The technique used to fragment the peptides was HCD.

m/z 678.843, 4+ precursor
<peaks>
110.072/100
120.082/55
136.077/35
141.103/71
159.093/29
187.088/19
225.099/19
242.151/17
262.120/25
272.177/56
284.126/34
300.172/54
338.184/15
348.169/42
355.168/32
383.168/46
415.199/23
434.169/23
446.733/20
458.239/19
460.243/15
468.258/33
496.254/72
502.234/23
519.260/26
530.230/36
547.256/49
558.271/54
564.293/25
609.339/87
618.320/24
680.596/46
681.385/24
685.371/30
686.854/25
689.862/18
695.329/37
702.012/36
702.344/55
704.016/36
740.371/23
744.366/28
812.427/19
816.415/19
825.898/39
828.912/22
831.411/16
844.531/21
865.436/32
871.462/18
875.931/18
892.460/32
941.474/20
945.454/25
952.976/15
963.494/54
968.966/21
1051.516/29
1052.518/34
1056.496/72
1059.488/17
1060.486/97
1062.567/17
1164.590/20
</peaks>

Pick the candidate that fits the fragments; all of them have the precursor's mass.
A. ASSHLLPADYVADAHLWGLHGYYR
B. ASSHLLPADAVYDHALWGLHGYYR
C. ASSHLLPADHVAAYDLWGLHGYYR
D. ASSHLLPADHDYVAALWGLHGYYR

Answer: B

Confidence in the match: high
Labelled peaks:
  110.072 H immonium
  136.077 Y immonium
  159.093 W immonium
  225.099 int SH
  272.177 int LW-CO
  284.126 int PAD
  300.172 int LW
  338.184 y2
  348.169 y5++
  383.168 b4
  446.733 b9++
  458.239 y11+++
  468.258 a5
  496.254 b5
  558.271 y4
  609.339 b6
  618.320 y10++
  686.854 y11++
  695.329 y5
  702.012 y18+++
  702.344 y18+++ 13C
  744.366 y12++
  825.898 y13++
  831.411 b16++
  865.436 y7
  892.460 b9
  952.976 b18++
  963.494 b10
  1051.516 y8
  1052.518 y18++
  1062.567 b11
  1164.590 y9